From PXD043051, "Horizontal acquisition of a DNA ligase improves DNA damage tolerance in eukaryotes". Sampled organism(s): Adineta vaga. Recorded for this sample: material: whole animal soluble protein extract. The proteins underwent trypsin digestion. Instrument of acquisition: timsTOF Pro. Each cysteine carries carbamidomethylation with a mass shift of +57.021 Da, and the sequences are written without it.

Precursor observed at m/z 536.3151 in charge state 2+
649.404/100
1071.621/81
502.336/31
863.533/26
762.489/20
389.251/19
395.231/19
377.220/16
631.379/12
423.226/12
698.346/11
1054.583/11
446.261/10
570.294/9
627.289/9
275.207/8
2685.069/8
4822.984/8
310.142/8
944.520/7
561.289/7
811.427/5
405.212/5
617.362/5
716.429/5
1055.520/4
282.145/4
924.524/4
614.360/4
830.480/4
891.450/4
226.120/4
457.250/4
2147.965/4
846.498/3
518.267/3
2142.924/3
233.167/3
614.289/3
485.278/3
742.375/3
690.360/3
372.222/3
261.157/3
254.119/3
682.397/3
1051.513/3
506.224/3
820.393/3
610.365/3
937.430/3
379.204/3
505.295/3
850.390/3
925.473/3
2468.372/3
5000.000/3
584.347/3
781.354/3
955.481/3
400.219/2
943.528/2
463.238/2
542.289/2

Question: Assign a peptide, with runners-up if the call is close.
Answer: [Gln->pyro-Glu]-QPTIFLNKK [confident]

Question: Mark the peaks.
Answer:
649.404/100 y5
1071.621/81 parent
502.336/31 y4
863.533/26 y7
762.489/20 y6
389.251/19 y3
395.231/19 a4
377.220/16 ?
631.379/12 ?
423.226/12 b4
698.346/11 ?
1054.583/11 ?
446.261/10 ?
570.294/9 b5
627.289/9 ?
275.207/8 y2
2685.069/8 ?
4822.984/8 ?
310.142/8 b3
944.520/7 ?
561.289/7 ?
811.427/5 ?
405.212/5 b4-H2O
617.362/5 ?
716.429/5 ?
1055.520/4 ?
282.145/4 a3
924.524/4 ?
614.360/4 ?
830.480/4 ?
891.450/4 ?
226.120/4 ?
457.250/4 ?
2147.965/4 ?
846.498/3 ?
518.267/3 ?
2142.924/3 ?
233.167/3 ?
614.289/3 ?
485.278/3 ?
742.375/3 ?
690.360/3 ?
372.222/3 y3-NH3
261.157/3 ?
254.119/3 ?
682.397/3 ?
1051.513/3 ?
506.224/3 ?
820.393/3 ?
610.365/3 ?
937.430/3 ?
379.204/3 ?
505.295/3 ?
850.390/3 ?
925.473/3 ?
2468.372/3 ?
5000.000/3 ?
584.347/3 ?
781.354/3 ?
955.481/3 ?
400.219/2 ?
943.528/2 ?
463.238/2 ?
542.289/2 ?

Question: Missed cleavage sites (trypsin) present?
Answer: Missed sites: 1, after K8.

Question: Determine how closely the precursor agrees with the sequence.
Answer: The calculated value is m/z 536.3135, and the resulting error is +3.0 ppm.

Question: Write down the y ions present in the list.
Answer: y2, y3, y4, y5, y6 and y7.